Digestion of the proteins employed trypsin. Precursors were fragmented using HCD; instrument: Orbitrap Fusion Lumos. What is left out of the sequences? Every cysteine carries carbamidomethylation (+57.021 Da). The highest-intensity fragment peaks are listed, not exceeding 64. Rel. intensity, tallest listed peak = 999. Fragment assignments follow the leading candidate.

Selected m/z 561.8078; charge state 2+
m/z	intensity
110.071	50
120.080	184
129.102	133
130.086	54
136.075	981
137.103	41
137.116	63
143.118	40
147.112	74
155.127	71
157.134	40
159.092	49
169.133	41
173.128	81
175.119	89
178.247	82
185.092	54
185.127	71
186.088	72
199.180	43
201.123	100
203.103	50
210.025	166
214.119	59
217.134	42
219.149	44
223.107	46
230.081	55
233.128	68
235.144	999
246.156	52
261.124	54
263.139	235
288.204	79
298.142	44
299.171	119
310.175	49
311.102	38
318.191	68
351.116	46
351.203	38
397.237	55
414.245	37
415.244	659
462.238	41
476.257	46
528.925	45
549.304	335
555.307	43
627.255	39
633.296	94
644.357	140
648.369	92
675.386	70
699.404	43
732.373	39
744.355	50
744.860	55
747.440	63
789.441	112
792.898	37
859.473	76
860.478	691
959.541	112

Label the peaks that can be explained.
155.127 = y1 +K[+8.0142], 318.191 = y2 +Y, 415.244 = y3 +P, 675.386 = y5 +LF, 789.441 = y6 +N, 860.478 = y7 +A, 959.541 = y8 +V, 263.139 = b2 +YV, 137.116 = y1-H2O, 235.144 = a2, 186.088 = int AN, 233.128 = int PY-CO, 261.124 = int PY, 299.171 = int ANL, 120.080 = imm. F, 136.075 = imm. Y

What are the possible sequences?
YVANLFPYK[+8.0142]
Estimated confidence: 98%

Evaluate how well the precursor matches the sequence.
Theoretical m/z = 561.8073, thus error = +0.9 ppm.

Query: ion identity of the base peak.
m/z 235.144 is labelled a2, which refers to the first 2 residues (YV), charge 1+, minus CO.

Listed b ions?
b2.

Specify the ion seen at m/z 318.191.
That peak, m/z 318.191, is y2: the last 2 residues (YK), charge 1+.